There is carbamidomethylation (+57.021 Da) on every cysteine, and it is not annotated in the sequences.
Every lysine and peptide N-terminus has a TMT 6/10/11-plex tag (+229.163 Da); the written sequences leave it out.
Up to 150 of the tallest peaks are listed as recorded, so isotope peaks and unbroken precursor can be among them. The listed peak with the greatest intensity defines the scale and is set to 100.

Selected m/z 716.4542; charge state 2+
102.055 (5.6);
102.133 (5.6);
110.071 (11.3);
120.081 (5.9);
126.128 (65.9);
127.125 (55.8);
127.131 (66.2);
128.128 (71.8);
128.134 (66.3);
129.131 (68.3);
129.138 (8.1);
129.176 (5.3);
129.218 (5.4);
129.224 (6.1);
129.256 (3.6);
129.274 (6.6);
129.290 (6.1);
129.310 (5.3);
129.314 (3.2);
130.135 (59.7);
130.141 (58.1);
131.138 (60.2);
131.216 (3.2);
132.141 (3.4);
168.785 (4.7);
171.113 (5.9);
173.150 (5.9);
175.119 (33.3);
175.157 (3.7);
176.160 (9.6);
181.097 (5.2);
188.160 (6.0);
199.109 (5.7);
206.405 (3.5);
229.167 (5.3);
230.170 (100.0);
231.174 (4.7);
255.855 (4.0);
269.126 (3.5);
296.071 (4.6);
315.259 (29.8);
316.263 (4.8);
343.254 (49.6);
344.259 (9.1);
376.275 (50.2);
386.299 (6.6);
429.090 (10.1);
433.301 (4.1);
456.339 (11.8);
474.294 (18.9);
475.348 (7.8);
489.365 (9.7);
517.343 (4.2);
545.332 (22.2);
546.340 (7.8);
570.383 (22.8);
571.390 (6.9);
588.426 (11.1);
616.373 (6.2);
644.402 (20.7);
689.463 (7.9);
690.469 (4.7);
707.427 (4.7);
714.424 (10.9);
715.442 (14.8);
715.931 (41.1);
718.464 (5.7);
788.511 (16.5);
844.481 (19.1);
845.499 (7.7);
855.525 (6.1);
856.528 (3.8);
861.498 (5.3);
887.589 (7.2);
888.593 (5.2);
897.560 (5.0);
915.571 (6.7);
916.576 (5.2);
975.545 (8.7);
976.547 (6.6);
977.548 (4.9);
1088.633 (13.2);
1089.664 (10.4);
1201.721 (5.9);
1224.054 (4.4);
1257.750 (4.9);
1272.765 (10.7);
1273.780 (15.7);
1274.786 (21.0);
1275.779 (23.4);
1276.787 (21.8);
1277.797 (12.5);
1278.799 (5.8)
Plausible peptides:
  LMAVAELVK (prob. 99%)
Monoisotopic mass: 1430.8937 Da; Mass error: +0.1 ppm; Intensity explained: 65%; Cleavages seen: 7 of 8; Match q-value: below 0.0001; Protein match: CWF19-like protein 1 (Cwf19l1, A6JHE9); Location: 248-256; Neutral mass: 1430.894 Da
Fragment assignments: 230.170 -> whole tag | 128.128 -> reporter | 129.131 -> reporter | 128.134 -> reporter | 127.131 -> reporter | 126.128 -> reporter | 131.138 -> reporter | 130.135 -> reporter | 130.141 -> reporter | 127.125 -> reporter | 376.275 -> y1 | 343.254 -> b1 | 315.259 -> a1 | 545.332 -> b3 | 644.402 -> b4 | 844.481 -> b6 | 474.294 -> b2 | 788.511 -> y5 | 588.426 -> y3 | 1089.664 -> y8 | 344.259 -> b1 isotope | 129.138 -> reporter | 546.340 -> b3 isotope | 475.348 -> y2 | 887.589 -> y6 | 102.055 -> immonium E | 888.593 -> y6 isotope | 316.263 -> a1 isotope | 231.174 -> whole tag isotope | 517.343 -> a3 | 132.141 -> reporter isotope

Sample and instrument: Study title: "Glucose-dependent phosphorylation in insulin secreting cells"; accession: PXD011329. The sample was prepared from Rattus norvegicus. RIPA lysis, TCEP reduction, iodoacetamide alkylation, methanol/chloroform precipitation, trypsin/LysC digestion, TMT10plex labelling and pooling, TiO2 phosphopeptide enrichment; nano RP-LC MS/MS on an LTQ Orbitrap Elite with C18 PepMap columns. Recorded for this sample: strain: INS-1E; material: cell lysate; medium: Krebs-Ringer bicarbonate HEPES buffer; multiplexed conditions: high glucose 16.7 mM and low glucose 2.5 mM at 5, 30 and 60 min. The sample was digested using trypsin. Note that the instrument was LTQ Orbitrap Elite.